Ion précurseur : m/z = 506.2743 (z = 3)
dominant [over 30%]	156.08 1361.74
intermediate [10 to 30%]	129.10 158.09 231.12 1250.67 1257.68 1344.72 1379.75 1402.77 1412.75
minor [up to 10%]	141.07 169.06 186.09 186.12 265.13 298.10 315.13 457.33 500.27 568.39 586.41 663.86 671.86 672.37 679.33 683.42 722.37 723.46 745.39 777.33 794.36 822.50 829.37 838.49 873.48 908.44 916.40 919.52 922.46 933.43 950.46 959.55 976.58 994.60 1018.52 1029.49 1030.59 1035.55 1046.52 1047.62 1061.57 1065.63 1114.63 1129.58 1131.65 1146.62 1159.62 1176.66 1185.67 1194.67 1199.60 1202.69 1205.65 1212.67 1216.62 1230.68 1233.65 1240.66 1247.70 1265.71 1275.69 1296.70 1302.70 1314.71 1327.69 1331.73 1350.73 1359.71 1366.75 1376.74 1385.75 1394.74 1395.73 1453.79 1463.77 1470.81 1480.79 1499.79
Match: NAEAHRDRILGKH
Match probability: 99%
Formula: C63H105N25O19 | Explained intensity: 59% | Bonds covered: 10 of 12 | Precursor neutral mass: 1515.801 Da | Specificity: one end was not made by the enzyme
Peak assignments: 156.08 (y1+) | 723.46 (y6+) | 838.49 (y7+) | 994.60 (y8+) | 1131.65 (y9+) | 1202.69 (y10+) | 1331.73 (y11+) | 1402.77 (y12+) | 186.09 (b2+) | 315.13 (b3+) | 679.33 (b6+) | 794.36 (b7+) | 950.46 (b8+) | 1233.65 (b11+) | 1361.74 (b12+) | 976.58 (y8-H2O+) | 1114.63 (y9-NH3+) | 1185.67 (y10-NH3+) | 1314.71 (y11-NH3+) | 1385.75 (y12-NH3+) | 169.06 (b2-NH3+) | 298.10 (b3-NH3+) | 777.33 (b7-NH3+) | 933.43 (b8-NH3+) | 1046.52 (b9-NH3+) | 1216.62 (b11-NH3+) | 1344.72 (b12-NH3+) | 672.37 (b12-H2O++) | 158.09 (a2+) | 922.46 (a8+) | 1205.65 (a11+) | 500.27 (prec-H2O+++) | 186.12 (int. GK)

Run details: The origin of the sample is Caenorhabditis elegans. Cleavage enzyme: chymotrypsin.